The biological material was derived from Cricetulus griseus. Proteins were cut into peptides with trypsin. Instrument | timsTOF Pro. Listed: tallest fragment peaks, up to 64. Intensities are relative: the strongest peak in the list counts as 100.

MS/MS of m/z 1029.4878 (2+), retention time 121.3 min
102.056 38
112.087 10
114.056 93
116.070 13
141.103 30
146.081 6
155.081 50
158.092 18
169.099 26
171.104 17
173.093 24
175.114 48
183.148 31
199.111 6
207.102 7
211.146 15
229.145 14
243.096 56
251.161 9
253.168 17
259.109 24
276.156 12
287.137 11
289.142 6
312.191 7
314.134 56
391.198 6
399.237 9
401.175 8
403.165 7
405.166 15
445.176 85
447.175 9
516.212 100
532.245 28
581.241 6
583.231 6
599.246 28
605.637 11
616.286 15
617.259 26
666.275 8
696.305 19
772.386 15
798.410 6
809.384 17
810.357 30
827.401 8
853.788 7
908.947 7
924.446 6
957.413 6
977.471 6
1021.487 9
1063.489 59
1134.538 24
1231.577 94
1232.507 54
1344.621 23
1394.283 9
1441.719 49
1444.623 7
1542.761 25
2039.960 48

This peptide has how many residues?
The peptide is 21 residues long.

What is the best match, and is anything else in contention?
(ac)-AEAMATPIPAPGVSGSGMDTR - 99%

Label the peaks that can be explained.
- 102.056: Imm-E
- 112.087: Imm-R-NH3
- 114.056: b1
- 141.103: internal PA-CO
- 155.081: internal PG
- 158.092: y1-NH3
- 169.099: internal PA
- 173.093: internal AT
- 183.148: internal PI-CO
- 211.146: internal PI
- 243.096: b2
- 312.191: internal TPI
- 314.134: b3
- 391.198: y3
- 403.165: internal EAMA
- 445.176: b4
- 516.212: b5
- 532.245: y11^2
- 599.246: b6-H2O
- 616.286: y13^2
- 617.259: b6
- 666.275: y6
- 696.305: b7-H2O
- 798.410: y17-H2O^2
- 809.384: b8-H2O
- 810.357: y8
- 827.401: b8
- 924.446: b9
- 977.471: b10-H2O
- 1063.489: y11
- 1134.538: y12
- 1231.577: y13
- 1441.719: y15
- 1542.761: y16